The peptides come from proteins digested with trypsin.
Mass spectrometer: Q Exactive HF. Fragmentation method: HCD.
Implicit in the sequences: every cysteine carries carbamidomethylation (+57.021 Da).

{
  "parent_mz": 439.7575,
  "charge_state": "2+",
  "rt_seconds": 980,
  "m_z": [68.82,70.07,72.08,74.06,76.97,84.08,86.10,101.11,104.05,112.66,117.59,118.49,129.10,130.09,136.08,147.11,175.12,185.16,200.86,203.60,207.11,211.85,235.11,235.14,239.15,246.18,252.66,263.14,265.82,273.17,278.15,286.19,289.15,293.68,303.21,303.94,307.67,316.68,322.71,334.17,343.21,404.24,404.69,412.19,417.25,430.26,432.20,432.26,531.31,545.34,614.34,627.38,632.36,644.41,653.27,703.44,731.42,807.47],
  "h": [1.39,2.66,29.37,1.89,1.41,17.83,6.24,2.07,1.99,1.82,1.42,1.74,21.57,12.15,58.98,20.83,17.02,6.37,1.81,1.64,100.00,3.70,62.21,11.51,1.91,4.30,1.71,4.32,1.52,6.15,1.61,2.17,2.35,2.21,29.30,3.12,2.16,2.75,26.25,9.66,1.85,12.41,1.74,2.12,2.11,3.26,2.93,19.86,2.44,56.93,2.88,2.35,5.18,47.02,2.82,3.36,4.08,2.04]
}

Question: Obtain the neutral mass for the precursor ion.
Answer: Computed: 877.500 Da. Method: (m/z − 1.00728) × 2.

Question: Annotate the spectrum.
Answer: 72.08 = imm V, 84.08 = imm K-NH3, 86.10 = imm L/I, 101.11 = imm K, 136.08 = imm Y, 175.12 = y1, 207.11 = a2, 235.11 = b2, 235.14 = internal YV-CO, 263.14 = internal YV, 273.17 = y4 2+, 286.19 = y2-NH3, 303.21 = y2, 322.71 = y5 2+, 334.17 = b3, 404.24 = y6 2+, 432.26 = y3, 545.34 = y4, 627.38 = y5-NH3, 644.41 = y5, 807.47 = y6

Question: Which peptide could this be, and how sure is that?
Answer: {"AYVLEKR": "very high, 99%"}

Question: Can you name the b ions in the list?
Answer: b2 and b3.

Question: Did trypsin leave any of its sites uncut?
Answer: The number of missed sites is 1: after K6.